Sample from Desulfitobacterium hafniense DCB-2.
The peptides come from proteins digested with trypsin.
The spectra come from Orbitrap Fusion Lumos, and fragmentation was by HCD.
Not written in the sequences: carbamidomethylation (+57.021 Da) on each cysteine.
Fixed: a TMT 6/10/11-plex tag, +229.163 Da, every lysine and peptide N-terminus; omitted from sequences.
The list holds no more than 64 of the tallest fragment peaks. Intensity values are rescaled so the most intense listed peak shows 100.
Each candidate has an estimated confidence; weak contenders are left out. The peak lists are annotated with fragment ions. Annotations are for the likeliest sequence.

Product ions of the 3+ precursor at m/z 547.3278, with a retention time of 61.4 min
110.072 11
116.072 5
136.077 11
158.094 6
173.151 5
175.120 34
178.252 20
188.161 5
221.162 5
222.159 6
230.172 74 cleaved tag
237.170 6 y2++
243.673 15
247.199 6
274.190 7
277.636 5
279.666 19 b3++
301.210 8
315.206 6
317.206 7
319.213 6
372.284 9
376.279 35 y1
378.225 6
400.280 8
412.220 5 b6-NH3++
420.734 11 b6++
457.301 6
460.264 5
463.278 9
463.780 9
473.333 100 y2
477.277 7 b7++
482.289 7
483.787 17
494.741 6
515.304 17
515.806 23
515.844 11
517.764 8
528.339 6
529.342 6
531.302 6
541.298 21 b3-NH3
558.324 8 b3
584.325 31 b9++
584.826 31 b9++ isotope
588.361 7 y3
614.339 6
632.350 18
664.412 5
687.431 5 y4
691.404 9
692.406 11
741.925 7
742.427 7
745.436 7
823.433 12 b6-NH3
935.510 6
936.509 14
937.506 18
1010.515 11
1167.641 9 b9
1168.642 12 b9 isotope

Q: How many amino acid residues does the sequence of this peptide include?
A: Residue count: 11.

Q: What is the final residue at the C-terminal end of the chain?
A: Lysine (K)

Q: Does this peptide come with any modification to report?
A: No.

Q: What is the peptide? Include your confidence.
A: GRDPQGIVDPK (0.99)